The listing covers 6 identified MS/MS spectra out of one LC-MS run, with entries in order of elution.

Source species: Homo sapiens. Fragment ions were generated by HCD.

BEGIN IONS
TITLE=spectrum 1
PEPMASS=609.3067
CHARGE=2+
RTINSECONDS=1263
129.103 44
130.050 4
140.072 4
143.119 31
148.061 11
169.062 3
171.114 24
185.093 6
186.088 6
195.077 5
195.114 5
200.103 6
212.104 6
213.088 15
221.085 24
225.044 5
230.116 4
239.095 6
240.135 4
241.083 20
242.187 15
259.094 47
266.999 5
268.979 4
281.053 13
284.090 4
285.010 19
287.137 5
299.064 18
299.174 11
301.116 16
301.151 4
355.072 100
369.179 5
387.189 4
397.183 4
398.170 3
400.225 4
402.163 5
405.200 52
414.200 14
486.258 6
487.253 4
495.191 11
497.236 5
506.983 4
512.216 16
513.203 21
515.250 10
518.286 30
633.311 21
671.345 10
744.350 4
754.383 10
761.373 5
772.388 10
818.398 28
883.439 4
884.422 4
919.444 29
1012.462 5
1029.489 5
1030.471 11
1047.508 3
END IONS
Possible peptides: {"VAQTGQDLKEE": "99%"}
Modified residues: none
Bonds covered: 8 of 10
Assigned peaks: 148.061 is y1, 405.200 is y3, 518.286 is y4, 633.311 is y5, 761.373 is y6, 818.398 is y7, 919.444 is y8, 1047.508 is y9, 171.114 is b2, 299.174 is b3, 400.225 is b4, 130.050 is y1-H2O, 259.094 is y2-H2O, 387.189 is y3-H2O, 744.350 is y6-NH3, 1029.489 is y9-H2O, 1030.471 is y9-NH3, 515.250 is y9-H2O 2+, 143.119 is a2, 287.137 is int. QTG, 301.116 is int. GQD, 301.151 is int. AQT, 402.163 is int. TGQD, 414.200 is int. GQDL, 486.258 is int. DLKE

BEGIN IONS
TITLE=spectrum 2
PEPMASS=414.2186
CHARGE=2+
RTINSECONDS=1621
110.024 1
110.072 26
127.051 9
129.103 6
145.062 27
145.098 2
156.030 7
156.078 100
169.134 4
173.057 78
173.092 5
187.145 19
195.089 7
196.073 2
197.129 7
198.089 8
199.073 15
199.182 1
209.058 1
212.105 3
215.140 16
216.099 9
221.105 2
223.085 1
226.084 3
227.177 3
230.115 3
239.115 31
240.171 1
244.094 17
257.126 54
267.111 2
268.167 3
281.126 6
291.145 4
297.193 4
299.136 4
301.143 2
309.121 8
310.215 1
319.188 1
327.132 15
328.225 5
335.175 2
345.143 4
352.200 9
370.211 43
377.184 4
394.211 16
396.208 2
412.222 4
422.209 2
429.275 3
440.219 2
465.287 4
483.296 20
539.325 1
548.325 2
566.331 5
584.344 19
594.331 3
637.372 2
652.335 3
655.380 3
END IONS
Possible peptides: {"DGATILTH": "99%"}
Modified residues: none
Bonds covered: 6 of 7
Assigned peaks: 156.078 is y1, 257.126 is y2, 370.211 is y3, 483.296 is y4, 584.344 is y5, 655.380 is y6, 173.057 is b2, 244.094 is b3, 345.143 is b4, 239.115 is y2-H2O, 352.200 is y3-H2O, 465.287 is y4-H2O, 566.331 is y5-H2O, 637.372 is y6-H2O, 319.188 is y6-H2O 2+, 226.084 is b3-H2O, 327.132 is b4-H2O, 440.219 is b5-H2O, 145.062 is a2, 216.099 is a3, 145.098 is int. AT-CO, 173.092 is int. AT, 187.145 is int. TI-CO, 197.129 is int. TI-H2O, 199.182 is int. IL-CO, 212.105 is int. GAT-H2O, 215.140 is int. TI, 227.177 is int. IL, 230.115 is int. GAT, 310.215 is int. TIL-H2O, 328.225 is int. TIL, 429.275 is int. TILT, 110.072 is immonium H

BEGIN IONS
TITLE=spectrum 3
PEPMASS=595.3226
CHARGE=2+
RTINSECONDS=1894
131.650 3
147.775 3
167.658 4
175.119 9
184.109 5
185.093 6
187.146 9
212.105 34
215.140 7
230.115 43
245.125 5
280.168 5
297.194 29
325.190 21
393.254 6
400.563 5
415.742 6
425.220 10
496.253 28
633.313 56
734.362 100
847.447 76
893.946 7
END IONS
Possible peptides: {"GATILTHAYSR": "99%"}
Modified residues: none
Bonds covered: 7 of 10
Assigned peaks: 175.119 is y1, 425.220 is y3, 496.253 is y4, 633.313 is y5, 734.362 is y6, 847.447 is y7, 230.115 is b3, 245.125 is y2-NH3, 212.105 is b3-H2O, 325.190 is b4-H2O, 187.146 is int. TI-CO, 215.140 is int. TI

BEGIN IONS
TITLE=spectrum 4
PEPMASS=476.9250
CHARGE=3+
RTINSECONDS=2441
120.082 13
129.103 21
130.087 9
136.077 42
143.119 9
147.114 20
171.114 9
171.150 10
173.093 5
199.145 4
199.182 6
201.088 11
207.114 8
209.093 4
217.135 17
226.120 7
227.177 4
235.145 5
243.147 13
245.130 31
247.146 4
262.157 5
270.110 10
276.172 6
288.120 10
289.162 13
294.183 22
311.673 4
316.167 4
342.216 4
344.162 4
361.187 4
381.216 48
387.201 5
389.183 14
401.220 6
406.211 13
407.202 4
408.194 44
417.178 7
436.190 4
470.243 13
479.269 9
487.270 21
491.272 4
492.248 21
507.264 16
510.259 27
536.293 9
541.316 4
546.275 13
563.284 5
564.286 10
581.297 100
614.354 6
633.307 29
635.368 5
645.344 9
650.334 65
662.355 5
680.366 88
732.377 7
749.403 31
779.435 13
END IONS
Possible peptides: {"NKPFYVVAESFK": "99%"}
Modified residues: none
Bonds covered: 9 of 11
Assigned peaks: 147.114 is y1, 294.183 is y2, 381.216 is y3, 510.259 is y4, 581.297 is y5, 680.366 is y6, 779.435 is y7, 243.147 is b2, 487.270 is b4, 650.334 is b5, 749.403 is b6, 129.103 is y1-H2O, 130.087 is y1-NH3, 276.172 is y2-H2O, 492.248 is y4-H2O, 563.284 is y5-H2O, 662.355 is y6-H2O, 226.120 is b2-NH3, 470.243 is b4-NH3, 633.307 is b5-NH3, 732.377 is b6-NH3, 143.119 is int. VA-CO, 171.114 is int. VA, 171.150 is int. VV-CO, 173.093 is int. AE-CO, 199.145 is int. VV, 201.088 is int. AE, 217.135 is int. PF-CO, 245.130 is int. PF, 270.110 is int. AES-H2O, 288.120 is int. AES, 408.194 is int. PFY, 507.264 is int. PFYV, 536.293 is int. KPFY, 120.082 is immonium F, 136.077 is immonium Y

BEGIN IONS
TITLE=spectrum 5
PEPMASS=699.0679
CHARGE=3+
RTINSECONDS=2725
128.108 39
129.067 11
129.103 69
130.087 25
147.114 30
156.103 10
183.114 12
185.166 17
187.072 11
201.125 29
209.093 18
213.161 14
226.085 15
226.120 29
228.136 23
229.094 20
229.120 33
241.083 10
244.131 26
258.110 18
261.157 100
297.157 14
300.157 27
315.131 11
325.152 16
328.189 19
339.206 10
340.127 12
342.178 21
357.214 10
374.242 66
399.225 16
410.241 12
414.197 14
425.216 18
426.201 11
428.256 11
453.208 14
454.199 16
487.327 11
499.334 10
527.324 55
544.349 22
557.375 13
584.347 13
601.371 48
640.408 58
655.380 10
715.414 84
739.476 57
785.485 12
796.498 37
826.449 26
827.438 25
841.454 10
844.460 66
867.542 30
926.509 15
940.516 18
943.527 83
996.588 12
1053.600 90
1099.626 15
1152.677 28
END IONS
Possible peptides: {"KADLVIVGAEGVVENGGIINK": "99%"}
Modified residues: none
Bonds covered: 17 of 20
Assigned peaks: 147.114 is y1, 261.157 is y2, 374.242 is y3, 487.327 is y4, 544.349 is y5, 601.371 is y6, 715.414 is y7, 844.460 is y8, 943.527 is y9, 1099.626 is y11, 428.256 is b4, 527.324 is b5, 640.408 is b6, 739.476 is b7, 796.498 is b8, 867.542 is b9, 996.588 is b10, 1053.600 is b11, 1152.677 is b12, 129.103 is y1-H2O, 130.087 is y1-NH3, 244.131 is y2-NH3, 357.214 is y3-NH3, 584.347 is y6-NH3, 826.449 is y8-H2O, 827.438 is y8-NH3, 926.509 is y9-NH3, 183.114 is b2-NH3, 297.157 is b3-H2O, 410.241 is b4-H2O, 129.067 is int. GA, 185.166 is int. LV-CO, 187.072 is int. AD, 201.125 is int. DL-CO, 213.161 is int. LV, 228.136 is int. IN, 229.094 is int. NGG, 229.120 is int. DL, 258.110 is int. GAE, 300.157 is int. ADL, 315.131 is int. GAEG, 328.189 is int. DLV, 342.178 is int. NGGI, 399.225 is int. ADLV

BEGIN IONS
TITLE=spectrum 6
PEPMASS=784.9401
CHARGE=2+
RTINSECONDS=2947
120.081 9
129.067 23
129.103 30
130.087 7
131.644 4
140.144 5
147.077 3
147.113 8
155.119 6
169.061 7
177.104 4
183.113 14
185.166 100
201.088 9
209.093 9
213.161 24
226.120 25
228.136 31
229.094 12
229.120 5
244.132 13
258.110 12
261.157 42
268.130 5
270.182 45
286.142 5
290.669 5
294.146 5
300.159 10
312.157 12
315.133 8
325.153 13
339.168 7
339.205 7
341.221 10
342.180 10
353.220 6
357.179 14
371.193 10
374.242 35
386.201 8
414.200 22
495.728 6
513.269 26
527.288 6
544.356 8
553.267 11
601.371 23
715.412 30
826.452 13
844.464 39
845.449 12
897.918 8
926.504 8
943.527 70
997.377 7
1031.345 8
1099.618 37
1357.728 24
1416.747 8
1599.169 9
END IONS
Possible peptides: {"IVGAEGVVENGGIINK": "99%"}
Modified residues: none
Bonds covered: 13 of 15
Assigned peaks: 147.113 is y1, 261.157 is y2, 374.242 is y3, 544.356 is y5, 601.371 is y6, 715.412 is y7, 844.464 is y8, 943.527 is y9, 1099.618 is y11, 213.161 is b2, 270.182 is b3, 341.221 is b4, 527.288 is b6, 129.103 is y1-H2O, 130.087 is y1-NH3, 244.132 is y2-NH3, 826.452 is y8-H2O, 926.504 is y9-NH3, 185.166 is a2, 129.067 is int. GA, 201.088 is int. AE, 228.136 is int. IN, 229.094 is int. NGG, 229.120 is int. VE, 258.110 is int. GAE, 268.130 is int. EGV-H2O, 286.142 is int. EGV, 315.133 is int. GAEG, 342.180 is int. NGGI, 357.179 is int. VGAE